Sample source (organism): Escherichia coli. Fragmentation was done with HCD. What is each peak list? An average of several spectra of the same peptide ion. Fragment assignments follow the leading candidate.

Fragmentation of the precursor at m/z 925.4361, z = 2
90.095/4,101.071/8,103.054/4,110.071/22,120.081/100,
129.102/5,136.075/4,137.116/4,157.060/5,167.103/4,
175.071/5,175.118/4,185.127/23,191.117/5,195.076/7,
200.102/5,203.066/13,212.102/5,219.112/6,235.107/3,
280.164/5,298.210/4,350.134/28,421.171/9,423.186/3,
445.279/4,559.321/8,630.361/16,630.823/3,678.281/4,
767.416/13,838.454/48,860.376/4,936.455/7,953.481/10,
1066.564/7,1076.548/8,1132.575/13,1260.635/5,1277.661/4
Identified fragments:
  203.066 b2
  350.134 b3
  421.171 b4
  175.071 a2
  191.117 internal FA-CO
  200.102 internal AQ
  219.112 internal FA
  101.071 imm. Q
  110.071 imm. H
  120.081 imm. F
Candidate: SDFAQM[+57.0215]LDAHANFLR[+57.0215] (low)